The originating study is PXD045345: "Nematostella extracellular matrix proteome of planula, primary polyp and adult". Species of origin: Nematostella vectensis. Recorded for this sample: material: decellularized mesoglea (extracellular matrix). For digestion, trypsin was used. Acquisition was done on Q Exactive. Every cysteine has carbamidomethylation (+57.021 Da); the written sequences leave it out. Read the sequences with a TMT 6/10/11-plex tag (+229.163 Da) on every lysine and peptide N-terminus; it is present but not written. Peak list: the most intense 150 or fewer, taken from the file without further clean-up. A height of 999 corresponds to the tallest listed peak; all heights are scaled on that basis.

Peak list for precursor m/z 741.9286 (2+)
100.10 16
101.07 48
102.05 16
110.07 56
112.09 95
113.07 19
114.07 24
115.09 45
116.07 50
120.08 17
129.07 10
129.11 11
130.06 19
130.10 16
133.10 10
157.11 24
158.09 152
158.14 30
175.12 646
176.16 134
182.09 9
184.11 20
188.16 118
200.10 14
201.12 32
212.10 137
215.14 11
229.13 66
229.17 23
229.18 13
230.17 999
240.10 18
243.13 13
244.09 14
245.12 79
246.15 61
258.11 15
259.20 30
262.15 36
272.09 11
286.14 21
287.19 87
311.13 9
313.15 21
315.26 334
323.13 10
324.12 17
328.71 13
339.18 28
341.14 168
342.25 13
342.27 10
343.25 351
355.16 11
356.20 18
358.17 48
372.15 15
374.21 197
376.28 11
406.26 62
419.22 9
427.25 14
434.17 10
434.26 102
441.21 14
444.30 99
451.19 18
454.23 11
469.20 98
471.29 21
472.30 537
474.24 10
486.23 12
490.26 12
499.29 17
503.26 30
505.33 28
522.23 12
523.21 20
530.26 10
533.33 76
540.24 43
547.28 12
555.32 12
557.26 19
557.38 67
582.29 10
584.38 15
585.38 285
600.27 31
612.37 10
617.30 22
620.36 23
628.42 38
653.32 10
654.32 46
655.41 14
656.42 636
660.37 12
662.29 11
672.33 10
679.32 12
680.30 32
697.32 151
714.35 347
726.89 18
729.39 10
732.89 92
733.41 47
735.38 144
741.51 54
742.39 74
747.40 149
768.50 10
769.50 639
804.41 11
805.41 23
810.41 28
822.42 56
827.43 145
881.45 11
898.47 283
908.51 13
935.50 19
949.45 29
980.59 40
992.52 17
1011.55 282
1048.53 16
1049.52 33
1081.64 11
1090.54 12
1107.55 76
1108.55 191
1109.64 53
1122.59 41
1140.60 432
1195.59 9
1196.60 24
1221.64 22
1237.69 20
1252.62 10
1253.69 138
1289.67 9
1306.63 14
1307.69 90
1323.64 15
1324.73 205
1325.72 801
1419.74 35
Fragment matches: 175.12 (y1 +R), 246.15 (y2 +A), 374.21 (y3 +Q), 503.26 (y4 +E), 617.30 (y5 +N), 714.35 (y6 +P), 827.43 (y7 +L), 898.47 (y8 +A), 1011.55 (y9 +I), 1140.60 (y10 +E), 343.25 (b1 +I), 472.30 (b2 +E), 585.38 (b3 +I), 656.42 (b4 +A), 769.50 (b5 +L), 980.59 (b7 +PN), 1109.64 (b8 +E), 1237.69 (b9 +Q), 157.11 (y1-H2O), 158.09 (y1-NH3), 229.13 (y2-NH3), 356.20 (y3-H2O), 486.23 (y4-NH3), 600.27 (y5-NH3), 697.32 (y6-NH3), 810.41 (y7-NH3), 881.45 (y8-NH3), 1122.59 (y10-H2O), 315.26 (a1), 444.30 (a2), 557.38 (a3), 628.42 (a4), 741.51 (a5), 1081.64 (a8), 733.41 (precursor-NH3 2+), 184.11 (PN-CO internal), 200.10 (QA internal), 212.10 (PN internal), 215.14 (EI-CO internal), 240.10 (EQ-H2O internal), 243.13 (EI internal), 244.09 (NE internal), 258.11 (EQ internal), 323.13 (PNE-H2O internal), 341.14 (PNE internal), 372.15 (NEQ internal), 427.25 (EIAL internal), 454.23 (LPNE internal), 469.20 (PNEQ internal), 540.24 (PNEQA internal), 101.07 (imm(Q)), 102.05 (imm(E)), 112.09 (imm(R-NH3)), 129.11 (imm(R)), 230.17 (intact tag)
Putative IDs:
1. IEIALPNEQAR (99%)
Monoisotopic mass: 1481.8405 Da | Error: +1.5 ppm | Matched intensity: 66% | Bonds covered: 10 of 10 | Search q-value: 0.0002 | Protein match: AAA+ ATPase domain-containing protein (NEMVEDRAFT_v1g215693, A7SQ60) | Position in protein: 301-311 | Species: Nematostella vectensis